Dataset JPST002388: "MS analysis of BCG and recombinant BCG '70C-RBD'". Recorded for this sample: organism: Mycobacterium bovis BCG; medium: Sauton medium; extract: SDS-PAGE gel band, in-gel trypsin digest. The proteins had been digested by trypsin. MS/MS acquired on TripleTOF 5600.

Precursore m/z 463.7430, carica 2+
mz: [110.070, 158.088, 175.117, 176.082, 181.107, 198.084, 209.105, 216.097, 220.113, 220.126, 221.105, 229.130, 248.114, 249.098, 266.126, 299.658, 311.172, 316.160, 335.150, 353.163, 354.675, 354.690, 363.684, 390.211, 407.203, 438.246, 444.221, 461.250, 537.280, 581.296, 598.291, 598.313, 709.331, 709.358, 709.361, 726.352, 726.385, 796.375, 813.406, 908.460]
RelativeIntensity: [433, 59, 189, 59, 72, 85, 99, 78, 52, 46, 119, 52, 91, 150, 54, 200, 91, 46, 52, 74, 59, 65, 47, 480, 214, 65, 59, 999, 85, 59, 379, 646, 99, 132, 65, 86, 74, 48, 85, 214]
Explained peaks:
m/z 110.070: H immonium
m/z 175.117: y1
m/z 181.107: HA-CO internal
m/z 209.105: HA internal
m/z 216.097: SQ internal
m/z 229.130: y2-NH3
m/z 266.126: QH internal
m/z 299.658: y6^2
m/z 311.172: b3-H2O
m/z 316.160: y3-NH3
m/z 354.675: y7-H2O^2
m/z 363.684: y7^2
m/z 390.211: y4
m/z 407.203: y8^2
m/z 444.221: y5-NH3
m/z 461.250: y5
m/z 537.280: b5
m/z 598.313: y6
m/z 709.331: y7-NH3
m/z 726.352: y7
m/z 796.375: y8-NH3
m/z 813.406: y8
Peptide call: LSQHAGSAR
Conf.: firm
Molecular formula: C37H63N15O13; Calculated mass: 925.4730 Da; Mass error: -1.6 ppm; Precursor neutral mass: 925.471 Da